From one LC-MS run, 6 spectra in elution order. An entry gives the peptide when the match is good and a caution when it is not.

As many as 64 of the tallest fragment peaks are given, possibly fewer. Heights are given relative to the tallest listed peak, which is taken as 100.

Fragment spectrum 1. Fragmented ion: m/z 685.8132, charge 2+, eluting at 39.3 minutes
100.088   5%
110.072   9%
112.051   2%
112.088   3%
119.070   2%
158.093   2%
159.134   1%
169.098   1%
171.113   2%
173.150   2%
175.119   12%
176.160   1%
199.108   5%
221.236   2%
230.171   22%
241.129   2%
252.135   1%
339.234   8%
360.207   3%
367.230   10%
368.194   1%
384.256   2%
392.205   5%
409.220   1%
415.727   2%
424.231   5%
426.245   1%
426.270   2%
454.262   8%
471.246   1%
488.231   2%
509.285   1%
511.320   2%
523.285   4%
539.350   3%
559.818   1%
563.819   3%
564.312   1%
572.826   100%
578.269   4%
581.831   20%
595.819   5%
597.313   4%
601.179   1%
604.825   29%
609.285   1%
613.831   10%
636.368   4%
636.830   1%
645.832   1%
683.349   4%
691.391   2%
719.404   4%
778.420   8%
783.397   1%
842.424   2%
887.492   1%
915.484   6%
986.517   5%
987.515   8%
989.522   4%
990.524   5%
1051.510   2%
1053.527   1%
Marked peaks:
mz,ion
175.119,y1 +R
367.230,b1 +(+229.16)-H
454.262,b2 +S
158.093,y1-NH3
426.245,y4-CH4SO
636.368,b4-H3PO4
783.397,b5-H3PO4
392.205,b5-H3PO4++
339.234,a1
426.270,a2
539.350,a3
636.830,parent-H3PO4++
110.072,immonium H
112.088,immonium R-NH3
230.171,cleaved tag
Peptide candidates:
* (+229.16)-HSIS(+79.97)M(+15.99)PAM(+15.99)R (0.95)
Bond coverage: 3 of 8; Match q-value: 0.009

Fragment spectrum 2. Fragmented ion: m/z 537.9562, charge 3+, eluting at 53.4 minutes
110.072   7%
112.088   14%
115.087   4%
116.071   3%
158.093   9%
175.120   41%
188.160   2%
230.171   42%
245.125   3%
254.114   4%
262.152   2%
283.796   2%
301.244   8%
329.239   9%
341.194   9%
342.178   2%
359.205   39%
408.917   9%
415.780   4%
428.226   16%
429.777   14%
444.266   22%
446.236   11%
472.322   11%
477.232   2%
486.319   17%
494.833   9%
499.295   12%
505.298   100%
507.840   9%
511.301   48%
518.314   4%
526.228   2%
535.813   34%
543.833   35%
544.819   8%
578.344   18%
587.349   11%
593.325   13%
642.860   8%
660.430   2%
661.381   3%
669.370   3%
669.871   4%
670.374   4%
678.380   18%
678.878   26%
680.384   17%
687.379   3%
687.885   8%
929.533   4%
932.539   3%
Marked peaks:
mz,ion
175.120,y1 +R
262.152,y2 +S
359.205,y3 +P
329.239,b1 +(+229.16)-V
444.266,b2 +D
429.777,b4++ +GK(+229.16)
486.319,b5++ +L
543.833,b6++ +D
158.093,y1-NH3
245.125,y2-NH3
341.194,y3-H2O
342.178,y3-NH3
428.226,y4-H3PO4
535.813,y8-H3PO4++
593.325,y9-H3PO4++
578.344,b7-H3PO4++
301.244,a1
505.298,parent-H3PO4+++
112.088,immonium R-NH3
230.171,cleaved tag
Peptide candidates:
* (+229.16)-VDGK(+229.16)LDS(+79.97)PSR (0.99)
Bond coverage: 8 of 9; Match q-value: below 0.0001

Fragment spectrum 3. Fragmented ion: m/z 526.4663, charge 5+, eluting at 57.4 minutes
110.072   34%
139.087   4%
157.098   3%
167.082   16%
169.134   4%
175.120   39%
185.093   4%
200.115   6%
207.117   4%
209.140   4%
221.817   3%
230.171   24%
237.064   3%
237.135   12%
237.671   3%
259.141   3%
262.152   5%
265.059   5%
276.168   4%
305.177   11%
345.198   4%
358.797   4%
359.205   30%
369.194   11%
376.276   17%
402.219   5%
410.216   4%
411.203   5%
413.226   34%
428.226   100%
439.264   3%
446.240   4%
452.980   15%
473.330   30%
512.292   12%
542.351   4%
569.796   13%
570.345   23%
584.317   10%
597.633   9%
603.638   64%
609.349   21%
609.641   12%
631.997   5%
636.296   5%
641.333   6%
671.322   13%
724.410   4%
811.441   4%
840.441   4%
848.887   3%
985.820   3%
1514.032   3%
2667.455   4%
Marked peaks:
mz,ion
175.120,y1 +R
276.168,y2 +T
413.226,y3 +H
207.117,y3++
512.292,y4 +V
609.349,y5 +P
305.177,y5++
345.198,b1 +(+229.16)-D
402.219,b2 +G
671.322,b5 +PGD
636.296,b13+++
259.141,y2-NH3
110.072,immonium H
230.171,cleaved tag
Peptide candidates:
* (+229.16)-DGPGDDRHSTK(+229.16)S(+79.97)DLPVHTR (0.50)
* (+229.16)-DGPGDDRHS(+79.97)TK(+229.16)SDLPVHTR (0.30)
* (+229.16)-DGPGDDRHST(+79.97)K(+229.16)SDLPVHTR (0.20)
Too few site-determining ions to place the modification firmly.

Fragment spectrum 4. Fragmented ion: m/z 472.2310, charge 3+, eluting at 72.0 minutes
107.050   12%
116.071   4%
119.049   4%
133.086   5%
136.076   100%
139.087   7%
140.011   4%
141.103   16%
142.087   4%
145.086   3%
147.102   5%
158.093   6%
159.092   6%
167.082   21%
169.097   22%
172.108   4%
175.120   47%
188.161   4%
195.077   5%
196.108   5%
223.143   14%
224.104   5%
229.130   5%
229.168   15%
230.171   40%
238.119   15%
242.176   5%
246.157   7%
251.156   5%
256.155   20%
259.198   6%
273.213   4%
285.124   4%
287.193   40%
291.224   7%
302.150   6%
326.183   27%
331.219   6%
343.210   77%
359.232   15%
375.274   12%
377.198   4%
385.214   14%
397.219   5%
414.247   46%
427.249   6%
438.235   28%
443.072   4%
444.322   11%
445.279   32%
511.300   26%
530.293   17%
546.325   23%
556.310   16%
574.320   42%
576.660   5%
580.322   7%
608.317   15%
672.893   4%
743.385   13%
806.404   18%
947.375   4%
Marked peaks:
mz,ion
175.120,y1 +R
246.157,y2 +A
343.210,y3 +P
172.108,y3++
414.247,y4 +A
511.300,y5 +P
256.155,y5++
287.193,b1 +(+229.16)-G
574.320,b3 +WT
158.093,y1-NH3
229.130,y2-NH3
326.183,y3-NH3
397.219,y4-NH3
580.322,y6-H3PO4
743.385,y7-H3PO4
556.310,b3-H2O
806.404,b5-H3PO4
259.198,a1
445.279,a2
546.325,a3
141.103,int(PA-CO)
169.097,int(PA)
136.076,immonium Y
159.092,immonium W
230.171,cleaved tag
Peptide candidates:
* (+229.16)-GWTYS(+79.97)PAPAR (0.99)
Bond coverage: 7 of 9

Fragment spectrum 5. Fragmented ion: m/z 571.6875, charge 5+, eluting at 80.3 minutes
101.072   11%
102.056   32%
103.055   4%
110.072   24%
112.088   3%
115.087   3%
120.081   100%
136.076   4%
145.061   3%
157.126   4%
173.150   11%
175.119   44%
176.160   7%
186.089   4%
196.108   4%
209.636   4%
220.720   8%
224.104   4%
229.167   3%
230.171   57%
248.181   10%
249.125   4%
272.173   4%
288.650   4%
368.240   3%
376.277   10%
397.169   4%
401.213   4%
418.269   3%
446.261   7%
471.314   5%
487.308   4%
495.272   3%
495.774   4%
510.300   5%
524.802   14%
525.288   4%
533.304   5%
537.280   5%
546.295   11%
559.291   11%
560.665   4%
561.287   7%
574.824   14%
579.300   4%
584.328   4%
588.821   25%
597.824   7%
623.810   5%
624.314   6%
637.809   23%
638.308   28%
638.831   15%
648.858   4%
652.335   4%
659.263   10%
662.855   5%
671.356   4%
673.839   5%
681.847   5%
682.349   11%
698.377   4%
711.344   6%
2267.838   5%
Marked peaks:
mz,ion
175.119,y1 +R
495.272,y7++
681.847,y11++
397.169,b1 +(+229.16)-S(+79.97)
659.263,b3 +FD
637.809,b6++ +EK(+229.16)E
711.344,b7++ +F
537.280,y8-NH3++
446.261,b2-H3PO4
561.287,b3-H3PO4
588.821,b6-H3PO4++
101.072,immonium Q
102.056,immonium E
112.088,immonium R-NH3
120.081,immonium F
230.171,cleaved tag
638.308,b6++ 13C
Peptide candidates:
* (+229.16)-S(+79.97)FDEK(+229.16)EFASGQTFEERPRR (0.90)
Bond coverage: 7 of 18; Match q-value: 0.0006

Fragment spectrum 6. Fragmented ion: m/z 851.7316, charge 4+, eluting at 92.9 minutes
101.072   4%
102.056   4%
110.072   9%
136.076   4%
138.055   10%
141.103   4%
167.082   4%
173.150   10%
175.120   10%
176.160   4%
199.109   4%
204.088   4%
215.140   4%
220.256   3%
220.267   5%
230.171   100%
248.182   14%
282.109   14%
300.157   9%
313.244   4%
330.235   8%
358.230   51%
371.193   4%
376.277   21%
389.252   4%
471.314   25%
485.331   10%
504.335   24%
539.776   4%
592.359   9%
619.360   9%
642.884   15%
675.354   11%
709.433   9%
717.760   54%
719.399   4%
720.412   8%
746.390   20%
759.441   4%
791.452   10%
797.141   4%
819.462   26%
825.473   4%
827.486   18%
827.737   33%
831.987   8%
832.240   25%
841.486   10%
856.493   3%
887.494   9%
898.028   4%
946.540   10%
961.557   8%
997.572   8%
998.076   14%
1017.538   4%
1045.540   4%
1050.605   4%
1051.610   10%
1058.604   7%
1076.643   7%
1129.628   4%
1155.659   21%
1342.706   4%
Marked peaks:
mz,ion
376.277,y1 +K(+229.16)
504.335,y2 +Q
619.360,y3 +D
720.412,y4 +T
791.452,y5 +A
961.557,y7 +AV
1058.604,y8 +P
1155.659,y9 +P
358.230,b1 +(+229.16)-Q
471.314,b2 +I
592.359,b6++
642.884,b7++ +T
330.235,a1
101.072,immonium Q
102.056,immonium E
230.171,cleaved tag
Peptide candidates:
* (+229.16)-QIPEK(+229.16)ETPSIEK(+229.16)T(+79.97)PPAVATDQK(+229.16) (0.70)
* (+229.16)-QIPEK(+229.16)ETPS(+79.97)IEK(+229.16)TPPAVATDQK(+229.16) (0.20)
* (+229.16)-QIPEK(+229.16)ET(+79.97)PSIEK(+229.16)TPPAVATDQK(+229.16) (0.05)
Too few site-determining ions to place the modification firmly.

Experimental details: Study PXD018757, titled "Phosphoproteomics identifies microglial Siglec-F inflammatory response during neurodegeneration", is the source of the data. Species of origin: Mus musculus. Sample conditions: method: TMT labelled, phosphopeptide enrichment, LC-MS/MS. Peptides were generated by digestion with trypsin. Fragmentation | HCD.